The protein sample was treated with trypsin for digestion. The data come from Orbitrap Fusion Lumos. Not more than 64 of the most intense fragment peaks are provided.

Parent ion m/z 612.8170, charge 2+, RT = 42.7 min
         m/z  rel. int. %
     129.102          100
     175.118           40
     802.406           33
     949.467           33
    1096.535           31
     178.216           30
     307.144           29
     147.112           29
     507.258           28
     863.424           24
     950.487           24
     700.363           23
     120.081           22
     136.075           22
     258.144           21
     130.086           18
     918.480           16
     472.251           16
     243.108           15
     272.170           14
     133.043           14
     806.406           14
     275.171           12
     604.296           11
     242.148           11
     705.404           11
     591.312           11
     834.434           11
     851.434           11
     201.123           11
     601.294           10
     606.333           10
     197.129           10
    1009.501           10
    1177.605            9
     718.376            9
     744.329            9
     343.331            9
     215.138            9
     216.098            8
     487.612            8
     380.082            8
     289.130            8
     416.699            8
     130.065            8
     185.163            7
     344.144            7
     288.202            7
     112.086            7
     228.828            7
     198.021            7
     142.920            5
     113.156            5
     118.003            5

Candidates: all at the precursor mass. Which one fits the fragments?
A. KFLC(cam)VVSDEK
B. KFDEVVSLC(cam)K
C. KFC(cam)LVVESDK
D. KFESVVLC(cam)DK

It's B: KFDEVVSLC(cam)K.

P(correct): 0.99
Interpreted peaks: {"imm. F": 120.081, "y1-H2O": 129.102, "y1-NH3": 130.086, "imm. C(cam)": 133.043, "y1": 147.112, "y2-H2O": 289.130, "y2": 307.144, "int DEV": 344.144, "y4": 507.258, "b5-H2O": 601.294, "prec-NH3^2": 604.296, "y5": 606.333, "b6-H2O": 700.363, "y6": 705.404, "b6": 718.376, "y7": 834.434, "b8": 918.480, "y8": 949.467, "y9": 1096.535}